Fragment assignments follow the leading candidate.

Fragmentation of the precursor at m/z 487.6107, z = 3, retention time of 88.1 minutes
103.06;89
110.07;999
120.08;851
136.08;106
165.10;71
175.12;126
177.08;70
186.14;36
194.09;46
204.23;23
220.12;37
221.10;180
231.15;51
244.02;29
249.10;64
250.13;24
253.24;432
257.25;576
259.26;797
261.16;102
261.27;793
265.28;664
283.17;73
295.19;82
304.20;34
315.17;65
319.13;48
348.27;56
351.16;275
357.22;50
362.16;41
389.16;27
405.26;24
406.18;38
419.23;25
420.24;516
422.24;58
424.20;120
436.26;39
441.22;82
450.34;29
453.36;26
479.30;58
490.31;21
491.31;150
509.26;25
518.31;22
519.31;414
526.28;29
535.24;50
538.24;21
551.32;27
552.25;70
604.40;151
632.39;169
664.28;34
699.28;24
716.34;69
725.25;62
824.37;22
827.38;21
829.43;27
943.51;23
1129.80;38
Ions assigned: 441.22 -> y3 | 716.34 -> y5 | 829.43 -> y6 | 420.24 -> b1 | 519.31 -> b2 | 632.39 -> b3 | 424.20 -> y3-NH3 | 552.25 -> y4-NH3 | 491.31 -> a2 | 604.40 -> a3 | 526.28 -> internal LFQH | 110.07 -> immonium H | 120.08 -> immonium F
First choice: (+304.21)-DVLLFQHER, probability 98%
Modified residues: a TMTpro tag on the N-terminus
Precursor mass error: -0.4 ppm
Bonds covered: 5 of 8
From protein: Transmembrane protein (Tmem223, G3II28)
Species: Cricetulus griseus
Precursor neutral mass: 1459.810 Da
Stretches of unproven order: F5-Q6, H7-R9

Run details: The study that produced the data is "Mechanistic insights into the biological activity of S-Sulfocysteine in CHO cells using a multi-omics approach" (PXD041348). Organism of origin: Cricetulus griseus. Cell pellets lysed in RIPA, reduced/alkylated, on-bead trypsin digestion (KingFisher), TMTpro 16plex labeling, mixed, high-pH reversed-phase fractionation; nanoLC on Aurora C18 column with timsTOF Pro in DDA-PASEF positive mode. Conditions of this sample: run type: fraction series; strain: CHO-K1 GS; material: cells; extract: tryptic peptides, high pH reversed-phase fraction; fraction: fraction 2. Proteins were digested with trypsin. Acquisition instrument: timsTOF Pro.